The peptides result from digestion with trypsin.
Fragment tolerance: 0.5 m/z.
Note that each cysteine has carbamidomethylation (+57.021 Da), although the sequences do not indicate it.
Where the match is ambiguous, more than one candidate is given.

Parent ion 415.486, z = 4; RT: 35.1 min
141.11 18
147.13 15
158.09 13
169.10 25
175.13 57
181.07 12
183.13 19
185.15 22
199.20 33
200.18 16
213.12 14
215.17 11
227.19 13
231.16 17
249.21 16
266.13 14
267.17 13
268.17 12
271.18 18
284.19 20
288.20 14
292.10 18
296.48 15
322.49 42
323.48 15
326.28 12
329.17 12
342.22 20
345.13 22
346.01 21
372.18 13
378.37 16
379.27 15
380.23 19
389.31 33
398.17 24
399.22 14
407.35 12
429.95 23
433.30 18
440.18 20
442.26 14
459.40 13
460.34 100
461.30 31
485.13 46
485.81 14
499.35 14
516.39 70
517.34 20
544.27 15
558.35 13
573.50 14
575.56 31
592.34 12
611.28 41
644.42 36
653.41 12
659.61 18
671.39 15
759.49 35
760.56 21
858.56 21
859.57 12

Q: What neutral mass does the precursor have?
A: Mass (neutral) 1657.915 Da, computed as (m/z − 1.00728) × 4.

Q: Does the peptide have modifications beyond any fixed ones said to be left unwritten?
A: No.

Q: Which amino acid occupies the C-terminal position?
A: It is arginine (R).

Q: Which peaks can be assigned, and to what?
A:
175.13  y1
459.40  y4
516.39  y5
644.42  y6
759.49  y7
380.23  y7++
858.56  y8
429.95  y8++
575.56  y10++
611.28  y11++
659.61  y12++
227.19  b2
342.22  b3
158.09  y1-NH3
199.20  a2
499.35  y5-NH3 or b9-H2O++
517.34  y5 isotope
760.56  y7 isotope
859.57  y8 isotope

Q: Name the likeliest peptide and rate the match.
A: ILDPAYQVDKGGKVR [0.99]

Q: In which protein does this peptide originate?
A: Myosin-binding protein C, slow-type (Mybpc1, A0A571BEN1), residues 244 to 258.

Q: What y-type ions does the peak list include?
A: y1, y4, y5, y6, y7, y8, y10, y11 and y12.

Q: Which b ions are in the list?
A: b2 and b3.

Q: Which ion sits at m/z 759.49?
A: For m/z 759.49, the assignment is y7: the last 7 residues (DKGGKVR), charge 1+.